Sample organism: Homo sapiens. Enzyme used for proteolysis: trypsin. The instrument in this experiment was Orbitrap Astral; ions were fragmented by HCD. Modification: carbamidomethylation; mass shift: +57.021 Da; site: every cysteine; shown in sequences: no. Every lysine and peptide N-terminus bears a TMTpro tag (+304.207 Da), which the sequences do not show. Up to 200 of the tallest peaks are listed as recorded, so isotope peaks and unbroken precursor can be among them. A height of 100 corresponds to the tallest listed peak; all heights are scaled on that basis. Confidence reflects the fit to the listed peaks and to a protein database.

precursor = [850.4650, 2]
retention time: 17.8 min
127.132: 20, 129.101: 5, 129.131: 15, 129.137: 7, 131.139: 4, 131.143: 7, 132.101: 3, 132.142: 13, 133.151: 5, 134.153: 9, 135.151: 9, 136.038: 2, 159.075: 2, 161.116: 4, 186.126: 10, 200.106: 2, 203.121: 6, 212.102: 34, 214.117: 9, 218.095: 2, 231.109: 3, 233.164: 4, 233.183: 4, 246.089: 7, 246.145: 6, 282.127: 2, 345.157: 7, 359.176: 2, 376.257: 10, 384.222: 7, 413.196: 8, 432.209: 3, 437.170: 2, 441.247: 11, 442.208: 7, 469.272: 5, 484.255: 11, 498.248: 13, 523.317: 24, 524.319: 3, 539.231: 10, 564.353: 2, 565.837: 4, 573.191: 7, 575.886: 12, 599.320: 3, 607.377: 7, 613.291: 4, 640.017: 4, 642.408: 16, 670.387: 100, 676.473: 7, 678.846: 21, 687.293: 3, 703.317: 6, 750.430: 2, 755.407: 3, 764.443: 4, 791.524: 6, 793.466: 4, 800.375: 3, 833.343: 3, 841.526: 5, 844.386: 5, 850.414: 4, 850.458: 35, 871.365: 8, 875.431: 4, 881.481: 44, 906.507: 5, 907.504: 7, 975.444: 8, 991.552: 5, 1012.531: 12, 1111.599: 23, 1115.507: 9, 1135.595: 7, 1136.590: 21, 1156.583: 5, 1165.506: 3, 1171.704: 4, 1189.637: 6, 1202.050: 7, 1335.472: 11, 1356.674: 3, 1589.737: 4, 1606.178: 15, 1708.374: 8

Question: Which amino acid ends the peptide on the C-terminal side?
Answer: Leucine or isoleucine (L/I)

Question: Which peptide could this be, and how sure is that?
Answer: AFFPNMVNMIVL
Conf.: almost certain

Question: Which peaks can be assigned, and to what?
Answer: 376.257 (b1); 523.317 (b2); 670.387 (b3); 881.481 (b5); 1012.531 (b6); 1111.599 (b7); 1356.674 (b9); 850.458 (prec(2+)); 345.157 (internal NMV); 359.176 (internal NMI); 442.208 (internal PNMV); 687.293 (internal PNMVNM); 127.132 (reporter ion); 129.131 (reporter ion); 129.137 (reporter ion); 131.139 (reporter ion); 131.143 (reporter ion); 132.142 (reporter ion); 133.151 (reporter ion); 134.153 (reporter ion); 135.151 (reporter ion); 524.319 (b2 M+1)

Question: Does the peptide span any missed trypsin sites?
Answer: No missed sites.

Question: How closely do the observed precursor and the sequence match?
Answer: Taking 850.4654 as the calculated m/z, the error equals -0.4 ppm.

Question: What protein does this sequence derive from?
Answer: Protein-arginine deiminase type-2 (PADI2, Q9Y2J8), residues 583 to 594 (shared; other genes: 1).